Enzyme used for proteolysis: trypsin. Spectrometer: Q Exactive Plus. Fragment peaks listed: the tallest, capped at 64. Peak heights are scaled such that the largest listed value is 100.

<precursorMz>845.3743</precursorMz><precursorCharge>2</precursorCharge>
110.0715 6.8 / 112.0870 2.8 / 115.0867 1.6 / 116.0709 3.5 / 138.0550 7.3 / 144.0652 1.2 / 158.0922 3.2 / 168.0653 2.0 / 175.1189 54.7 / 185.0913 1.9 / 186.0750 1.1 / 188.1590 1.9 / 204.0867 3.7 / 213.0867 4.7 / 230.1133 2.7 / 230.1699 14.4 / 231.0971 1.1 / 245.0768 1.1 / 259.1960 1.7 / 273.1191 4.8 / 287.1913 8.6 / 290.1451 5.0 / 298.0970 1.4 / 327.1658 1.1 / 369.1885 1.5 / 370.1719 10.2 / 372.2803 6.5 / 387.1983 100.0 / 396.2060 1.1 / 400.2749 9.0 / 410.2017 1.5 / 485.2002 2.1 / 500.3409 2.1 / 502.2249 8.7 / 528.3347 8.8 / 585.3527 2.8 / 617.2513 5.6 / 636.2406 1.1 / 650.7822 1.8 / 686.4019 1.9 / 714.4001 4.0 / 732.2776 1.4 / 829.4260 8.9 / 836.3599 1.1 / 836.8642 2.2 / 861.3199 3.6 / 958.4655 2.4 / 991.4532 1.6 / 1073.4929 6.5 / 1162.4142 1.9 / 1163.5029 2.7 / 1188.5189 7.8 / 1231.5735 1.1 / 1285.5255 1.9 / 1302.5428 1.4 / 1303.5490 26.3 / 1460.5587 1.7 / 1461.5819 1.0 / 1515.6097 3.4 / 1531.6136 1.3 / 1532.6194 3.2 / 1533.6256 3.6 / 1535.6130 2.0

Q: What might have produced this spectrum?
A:
1. (+229.16)-GLQGEDEDDDPDR: 99%

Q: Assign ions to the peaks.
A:
y1: 175.1189
y2: 290.1451
y3: 387.1983
y4: 502.2249
y5: 617.2513
y6: 732.2776
y7: 861.3199
y10: 1162.4142
b1: 287.1913
b2: 400.2749
b3: 528.3347
b4: 585.3527
b5: 714.4001
b6: 829.4260
b7: 958.4655
b8: 1073.4929
b9: 1188.5189
b10: 1303.5490
y1-NH3: 158.0922
y2-NH3: 273.1191
y3-H2O: 369.1885
y3-NH3: 370.1719
y4-NH3: 485.2002
b10-H2O: 1285.5255
a1: 259.1960
a2: 372.2803
a3: 500.3409
a5: 686.4019
precursor-H2O 2+: 836.3599
precursor-NH3 2+: 836.8642
int. DP-CO: 185.0913
int. DP: 213.0867
int. ED: 245.0768
R-NH3 immonium: 112.0870
whole tag: 230.1699